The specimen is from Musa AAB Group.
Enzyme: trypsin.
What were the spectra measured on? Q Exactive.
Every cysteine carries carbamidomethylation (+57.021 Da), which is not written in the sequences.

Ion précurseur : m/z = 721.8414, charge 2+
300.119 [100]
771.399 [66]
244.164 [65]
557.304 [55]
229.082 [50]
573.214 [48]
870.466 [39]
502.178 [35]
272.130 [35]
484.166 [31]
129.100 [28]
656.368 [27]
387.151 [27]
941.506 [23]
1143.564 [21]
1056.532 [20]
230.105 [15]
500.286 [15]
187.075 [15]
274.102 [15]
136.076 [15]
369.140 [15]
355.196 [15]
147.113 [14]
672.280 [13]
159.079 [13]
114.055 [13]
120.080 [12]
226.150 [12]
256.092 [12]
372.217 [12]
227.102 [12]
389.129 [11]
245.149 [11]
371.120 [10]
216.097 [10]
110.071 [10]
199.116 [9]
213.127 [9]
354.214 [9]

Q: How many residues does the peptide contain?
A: Length: 15 residues.

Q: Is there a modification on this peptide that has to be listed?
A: Yes. Modification(s): acetylation on the N-terminus.

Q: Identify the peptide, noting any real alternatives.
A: {"[Acetyl]-ADASDAVDVGGAQPK": "firm"}

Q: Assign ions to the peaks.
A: y1+ (147.11), y2+ (244.16), y5+ (500.29), y6+ (557.30), y7+ (656.37), y8+ (771.40), y9+ (870.47), y10+ (941.51), y11+ (1056.53), y12+ (1143.56), b1+ (114.06), b2+ (229.08), b3+ (300.12), b4+ (387.15), b5+ (502.18), b6+ (573.21), b7+ (672.28), y1-H2O+ (129.10), y3-H2O+ (354.21), y3-NH3+ (355.20), b4-H2O+ (369.14), b5-H2O+ (484.17), internal-DAS-H2O (256.09), internal-DAS (274.10), internal-DASD (389.13)

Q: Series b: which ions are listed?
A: b1, b2, b3, b4, b5, b6 and b7.

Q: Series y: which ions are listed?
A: y1, y2, y5, y6, y7, y8, y9, y10, y11 and y12.

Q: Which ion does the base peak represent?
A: m/z 300.119 = b3+; the first 3 residues (ADA), charge 1+.

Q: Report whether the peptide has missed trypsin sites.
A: The peptide contains none.